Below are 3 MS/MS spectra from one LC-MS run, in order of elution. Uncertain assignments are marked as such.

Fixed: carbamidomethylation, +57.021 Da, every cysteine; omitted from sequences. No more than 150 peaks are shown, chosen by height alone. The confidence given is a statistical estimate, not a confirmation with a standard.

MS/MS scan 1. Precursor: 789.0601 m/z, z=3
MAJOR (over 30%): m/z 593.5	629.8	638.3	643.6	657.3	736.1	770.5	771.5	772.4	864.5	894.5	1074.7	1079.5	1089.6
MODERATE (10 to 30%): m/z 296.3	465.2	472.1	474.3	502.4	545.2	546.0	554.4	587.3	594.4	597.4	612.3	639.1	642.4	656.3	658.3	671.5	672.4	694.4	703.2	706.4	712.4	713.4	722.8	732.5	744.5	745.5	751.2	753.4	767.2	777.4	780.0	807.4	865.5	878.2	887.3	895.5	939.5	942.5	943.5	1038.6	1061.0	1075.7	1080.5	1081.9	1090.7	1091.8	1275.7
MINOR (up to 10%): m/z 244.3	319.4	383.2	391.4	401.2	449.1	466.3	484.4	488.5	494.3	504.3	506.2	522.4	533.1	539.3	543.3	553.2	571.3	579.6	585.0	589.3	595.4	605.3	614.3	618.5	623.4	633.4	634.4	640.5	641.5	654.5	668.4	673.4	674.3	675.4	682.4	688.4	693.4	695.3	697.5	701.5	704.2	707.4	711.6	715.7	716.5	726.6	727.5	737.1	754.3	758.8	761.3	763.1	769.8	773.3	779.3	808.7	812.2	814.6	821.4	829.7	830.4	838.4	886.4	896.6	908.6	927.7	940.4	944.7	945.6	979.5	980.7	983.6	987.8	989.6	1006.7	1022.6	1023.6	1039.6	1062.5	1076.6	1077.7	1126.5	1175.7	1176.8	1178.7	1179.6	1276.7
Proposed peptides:
1) LPTEHHVQFPVGQSTLSDSER isolated at M+1	85%
2) LPTEHHVQ(+0.98)FPVGQSTLSDSER	5%
PTMs: none | Calculated monoisotopic mass: 2363.1506 Da | Organism: Myxococcus xanthus
Assigned peaks (best match):
1089.6: b9
770.5: b14-H2O++
638.3: y12++
736.1: b13++
1079.5: y10
894.5: y8
643.6: b11++
593.5: y5
1090.7: b9 isotope
1080.5: y10 isotope
1275.7: y12
706.4: y6
807.4: y7
942.5: b8
895.5: y8 isotope
594.4: y5 isotope
472.1: b8++
943.5: b8 isotope
391.4: y3
1276.7: y12 isotope
1178.7: y11
707.4: y6 isotope
506.2: y4
1179.6: y11 isotope
688.4: y6-H2O

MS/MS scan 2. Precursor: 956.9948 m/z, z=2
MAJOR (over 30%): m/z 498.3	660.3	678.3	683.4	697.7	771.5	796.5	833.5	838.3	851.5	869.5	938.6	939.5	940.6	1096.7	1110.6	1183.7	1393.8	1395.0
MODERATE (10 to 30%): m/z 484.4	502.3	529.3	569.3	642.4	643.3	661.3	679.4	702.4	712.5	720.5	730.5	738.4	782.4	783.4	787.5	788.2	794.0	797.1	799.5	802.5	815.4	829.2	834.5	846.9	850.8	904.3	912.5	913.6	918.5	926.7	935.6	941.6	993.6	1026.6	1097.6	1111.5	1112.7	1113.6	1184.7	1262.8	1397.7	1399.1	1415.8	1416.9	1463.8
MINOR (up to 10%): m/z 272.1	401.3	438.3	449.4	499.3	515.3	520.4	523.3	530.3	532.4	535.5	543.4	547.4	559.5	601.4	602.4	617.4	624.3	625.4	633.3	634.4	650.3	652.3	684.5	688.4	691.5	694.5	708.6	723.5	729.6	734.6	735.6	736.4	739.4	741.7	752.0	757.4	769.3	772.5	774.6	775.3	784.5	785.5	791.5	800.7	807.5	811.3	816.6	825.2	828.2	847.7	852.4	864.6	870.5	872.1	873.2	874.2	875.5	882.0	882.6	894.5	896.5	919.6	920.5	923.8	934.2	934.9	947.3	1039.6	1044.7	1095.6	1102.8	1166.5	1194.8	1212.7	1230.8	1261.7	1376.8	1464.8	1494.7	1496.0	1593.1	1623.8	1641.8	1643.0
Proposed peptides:
1) YGTPTPLSGVASVNAPEPR	99%
PTMs: none | Calculated monoisotopic mass: 1911.9690 Da | Organism: Myxococcus xanthus
Assigned peaks:
1393.8: y14
796.5: y16++
940.6: y9
1183.7: y12
1096.7: y11
869.5: y8
683.4: y6
498.3: y4
697.7: y14++
851.5: y8-H2O
569.3: y5
782.4: y7
941.6: y9 isotope
1097.6: y11 isotope
1184.7: y12 isotope
502.3: b5-H2O
730.5: b7
1415.8: b15
799.5: b8-H2O
1397.7: b15-H2O
1026.6: b11-H2O
1416.9: b15 isotope
702.4: a7
1113.6: b12-H2O
684.5: y6 isotope
520.4: b5 or y10++
1641.8: b17
870.5: y8 isotope
1039.6: y10
1044.7: b11
499.3: y4 isotope
1376.8: y14-NH3
875.5: y18++
1212.7: b13-H2O
617.4: b6
1623.8: b17-H2O
272.1: y2
1166.5: y12-NH3

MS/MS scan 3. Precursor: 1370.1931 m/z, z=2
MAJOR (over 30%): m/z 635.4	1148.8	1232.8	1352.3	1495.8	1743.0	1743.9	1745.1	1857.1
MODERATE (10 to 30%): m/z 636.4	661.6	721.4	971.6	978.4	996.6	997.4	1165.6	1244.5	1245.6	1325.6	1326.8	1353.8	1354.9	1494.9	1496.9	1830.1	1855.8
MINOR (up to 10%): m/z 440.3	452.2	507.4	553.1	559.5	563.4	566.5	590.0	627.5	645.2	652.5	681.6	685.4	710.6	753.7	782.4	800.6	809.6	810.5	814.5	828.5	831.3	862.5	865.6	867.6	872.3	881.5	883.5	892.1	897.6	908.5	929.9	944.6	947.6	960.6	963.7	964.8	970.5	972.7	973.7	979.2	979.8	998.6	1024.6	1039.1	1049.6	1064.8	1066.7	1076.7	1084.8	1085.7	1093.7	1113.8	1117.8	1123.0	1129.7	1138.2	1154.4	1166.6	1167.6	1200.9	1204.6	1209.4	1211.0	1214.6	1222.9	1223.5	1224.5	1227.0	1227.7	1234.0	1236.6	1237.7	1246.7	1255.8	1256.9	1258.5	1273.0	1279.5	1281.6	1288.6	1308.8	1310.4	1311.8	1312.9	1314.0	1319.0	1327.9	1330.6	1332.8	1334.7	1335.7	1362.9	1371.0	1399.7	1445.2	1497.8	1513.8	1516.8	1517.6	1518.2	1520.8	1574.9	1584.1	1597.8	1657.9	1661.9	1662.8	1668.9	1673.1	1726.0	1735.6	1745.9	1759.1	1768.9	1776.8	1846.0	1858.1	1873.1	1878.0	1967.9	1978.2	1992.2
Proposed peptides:
1) FQPAPADGVLPEGFFTTTN(+0.98)LPTYVR	55%
Assigned peaks:
1743.9: y15
1232.8: y23++
1857.1: y16
1148.8: y21++
635.4: y5
636.4: y5 isotope
996.6: b10
978.4: b10-H2O or y17++
964.8: y8
1314.0: y11
1064.8: y19++
1858.1: y16 isotope
865.6: b9-H2O
883.5: b9
1657.9: b16-NH3
1076.7: b11-NH3
1204.6: b12-H2O
1093.7: b11
947.6: y8-NH3

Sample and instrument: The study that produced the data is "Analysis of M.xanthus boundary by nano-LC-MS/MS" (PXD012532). The sample originates from Myxococcus xanthus DK 1622. Proteomics of Myxococcus xanthus colony boundaries formed between wild-type DK1622 and the incompatible immunity mutant ΔMXAN_0049 on agar plates. Cells from the boundary zone are compared with cells from non-boundary interaction zones (DK1622 against DK1622 and ΔMXAN_0049 against ΔMXAN_0049), with three biological replicates each. Colony cells at interaction zone scraped from CTT agar, sonicated in PBS, reduced/alkylated, filter desalted, trypsin in-solution digest, ZipTip C18; nano-LC C18 (Reprosil) 120 min gradient, LTQ Orbitrap Velos Pro, DDA top10 CID. The sample: strain: DK1622; material: colony cells from interaction zone; medium: CTT agar (1.5%); pairing: wild type with wild type (non-boundary); genotype: wild type. Cleaved with trypsin. Instrument and fragmentation method: LTQ Orbitrap Velos, CID. Fragments were measured at unit resolution, so match them within 0.5 m/z.